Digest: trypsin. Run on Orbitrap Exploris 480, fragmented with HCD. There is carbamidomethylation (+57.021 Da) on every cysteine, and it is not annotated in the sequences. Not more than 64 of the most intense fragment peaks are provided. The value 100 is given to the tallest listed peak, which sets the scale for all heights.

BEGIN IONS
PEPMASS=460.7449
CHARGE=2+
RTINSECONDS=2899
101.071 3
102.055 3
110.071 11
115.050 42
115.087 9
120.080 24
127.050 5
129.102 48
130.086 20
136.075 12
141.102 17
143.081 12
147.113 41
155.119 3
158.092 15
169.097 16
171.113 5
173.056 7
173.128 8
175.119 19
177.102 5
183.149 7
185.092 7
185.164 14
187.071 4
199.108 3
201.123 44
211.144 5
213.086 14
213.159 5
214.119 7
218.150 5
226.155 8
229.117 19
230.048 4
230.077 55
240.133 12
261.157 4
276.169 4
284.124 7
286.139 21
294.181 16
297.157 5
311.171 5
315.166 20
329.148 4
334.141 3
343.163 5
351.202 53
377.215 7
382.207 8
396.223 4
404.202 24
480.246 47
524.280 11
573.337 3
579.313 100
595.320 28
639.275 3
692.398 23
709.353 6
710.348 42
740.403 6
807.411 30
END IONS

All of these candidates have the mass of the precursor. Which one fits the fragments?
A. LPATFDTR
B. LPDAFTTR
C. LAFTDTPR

Which one? B, LPDAFTTR. The number of matched b and y ions is 6 for A, 9 for B and 3 for C.

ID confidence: very strong
Fragment assignments: 120.080 -> imm(F); 158.092 -> y1-NH3; 175.119 -> y1; 183.149 -> a2; 211.144 -> b2; 276.169 -> y2; 284.124 -> int. PDA; 334.141 -> int. DAF; 377.215 -> y3; 404.202 -> y7^2; 524.280 -> y4; 595.320 -> y5; 710.348 -> y6; 807.411 -> y7
Probably mixed in: GGDIVEGFK, charge 2, m/z 461.24; its peaks: 115.050 -> b2; 147.113 -> y1; 230.077 -> b3; 294.181 -> y2; 343.163 -> b4; 351.202 -> y3; 480.246 -> y4; 579.313 -> y5; 692.398 -> y6